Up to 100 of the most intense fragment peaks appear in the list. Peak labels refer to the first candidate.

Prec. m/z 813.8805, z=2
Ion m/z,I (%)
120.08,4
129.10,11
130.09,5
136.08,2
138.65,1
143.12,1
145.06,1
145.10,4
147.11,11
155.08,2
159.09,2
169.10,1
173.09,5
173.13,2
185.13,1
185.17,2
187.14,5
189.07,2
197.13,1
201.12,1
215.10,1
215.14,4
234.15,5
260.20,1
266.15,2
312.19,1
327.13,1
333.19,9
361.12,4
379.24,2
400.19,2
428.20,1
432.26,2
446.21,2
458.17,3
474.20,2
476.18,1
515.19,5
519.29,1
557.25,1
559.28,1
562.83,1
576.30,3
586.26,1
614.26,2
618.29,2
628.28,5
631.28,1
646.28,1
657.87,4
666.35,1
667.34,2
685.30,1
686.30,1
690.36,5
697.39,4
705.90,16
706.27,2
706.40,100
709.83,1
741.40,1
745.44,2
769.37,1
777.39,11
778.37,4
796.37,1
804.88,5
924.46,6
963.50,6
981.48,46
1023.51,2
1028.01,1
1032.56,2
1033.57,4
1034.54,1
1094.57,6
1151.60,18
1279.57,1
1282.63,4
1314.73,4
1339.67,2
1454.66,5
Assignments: y1 +K = 147.11, y2 +W = 333.19, y3 +V = 432.26, y4 +S = 519.29, y6 +NG = 690.36, y7 +S = 777.39, y8 +F = 924.46, y9 +G = 981.48, y10 +I = 1094.57, y11 +G = 1151.60, y12 +M = 1282.63, y14 +N[Deamidated]G = 1454.66, y15^2 +T = 778.37, b2 +AT = 173.09, b5 +N[Deamidated]GM = 476.18, b7 +GI = 646.28, y1-H2O = 129.10, y1-NH3 = 130.09, y15-H2O^2 = 769.37, b2-H2O = 155.08, b4-H2O = 327.13, b5-H2O = 458.17, b6-H2O = 515.19, b7-H2O = 628.28, b8-H2O = 685.30, a2 = 145.10, a7 = 618.29, precursor-H2O^2 = 804.88, internal GS = 145.06, internal GM = 189.07, internal N[Deamidated]GMG = 361.12, immonium F = 120.08, immonium W = 159.09
Match: ATN[Deamidated]GMGIGFSNGSVWK
How sure: 99%
Next best: none found
Mods: deamidation on N3
Elemental formula: C71H107N19O23S
Calculated monoisotopic mass: 1625.7508 Da
Mass error: -2.7 ppm
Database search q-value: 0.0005
Organism: Mus musculus
Order not shown by the fragments: N3-G4, N11-G12

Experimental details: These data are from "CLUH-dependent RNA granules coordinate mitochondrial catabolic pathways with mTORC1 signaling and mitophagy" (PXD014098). The sample was prepared from Mus musculus. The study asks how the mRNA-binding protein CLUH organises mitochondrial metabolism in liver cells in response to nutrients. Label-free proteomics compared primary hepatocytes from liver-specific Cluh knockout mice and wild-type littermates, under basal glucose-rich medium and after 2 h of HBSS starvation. The sample: material: primary hepatocytes; genotype: liver-specific Cluh knockout. Proteolysis was carried out with trypsin. Instrument = Q Exactive; fragmentation = HCD.